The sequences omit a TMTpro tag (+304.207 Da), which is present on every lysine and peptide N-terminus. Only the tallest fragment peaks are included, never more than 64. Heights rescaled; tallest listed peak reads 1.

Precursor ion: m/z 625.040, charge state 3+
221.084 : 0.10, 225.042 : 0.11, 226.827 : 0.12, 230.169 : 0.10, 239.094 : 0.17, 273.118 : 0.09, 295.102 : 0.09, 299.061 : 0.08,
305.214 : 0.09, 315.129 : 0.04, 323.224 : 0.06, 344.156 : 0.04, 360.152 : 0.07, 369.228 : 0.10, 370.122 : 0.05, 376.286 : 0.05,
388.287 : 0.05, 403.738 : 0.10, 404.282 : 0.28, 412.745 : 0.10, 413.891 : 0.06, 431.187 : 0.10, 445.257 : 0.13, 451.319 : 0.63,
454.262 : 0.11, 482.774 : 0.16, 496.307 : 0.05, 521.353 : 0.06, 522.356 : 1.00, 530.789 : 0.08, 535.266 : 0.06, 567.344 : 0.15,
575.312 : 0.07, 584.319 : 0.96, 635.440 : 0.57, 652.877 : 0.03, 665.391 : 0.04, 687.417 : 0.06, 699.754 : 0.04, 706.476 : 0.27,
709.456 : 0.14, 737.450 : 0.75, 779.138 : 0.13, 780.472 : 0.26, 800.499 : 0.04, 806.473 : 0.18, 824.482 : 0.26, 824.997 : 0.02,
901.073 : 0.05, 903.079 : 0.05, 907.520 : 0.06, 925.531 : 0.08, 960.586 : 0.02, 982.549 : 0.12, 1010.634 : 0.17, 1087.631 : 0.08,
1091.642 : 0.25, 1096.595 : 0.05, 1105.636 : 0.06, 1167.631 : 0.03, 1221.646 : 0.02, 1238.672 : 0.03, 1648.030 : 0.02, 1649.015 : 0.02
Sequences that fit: {"VYGISTGNAALAK": "99%"}
Monoisotopic mass: 1872.0966 Da
Explained intensity: 53%
Bond coverage: 11 of 12
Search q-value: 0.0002
Protein: ADP-dependent (S)-NAD(P)H-hydrate dehydratase (nnrD, Q6MQ35)
Residues: 201-213
Taxon: Bdellovibrio bacteriovorus
Precursor neutral mass: 1872.098 Da
Stretches of unproven order: G3-I4
Fragment matches:
ion	m/z
y1 +K	451.319
y2 +A	522.356
y3 +L	635.440
y4 +A	706.476
b1 +V	404.282
b2 +Y	567.344
b4 +GI	737.450
b5 +S	824.482
b6 +T	925.531
b7 +G	982.549
b8 +N	1096.595
b9 +A	1167.631
b10 +A	1238.672
b5-18	806.473
b6-18	907.520
b10-17	1221.646
a1	376.286
a4	709.456
internal TGN	273.118
internal TGNA	344.156
internal STGN	360.152
tag ion	305.214

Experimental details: The sample comes from Bdellovibrio bacteriovorus HD100. The digestion used trypsin. Source instrument: Orbitrap Fusion Lumos.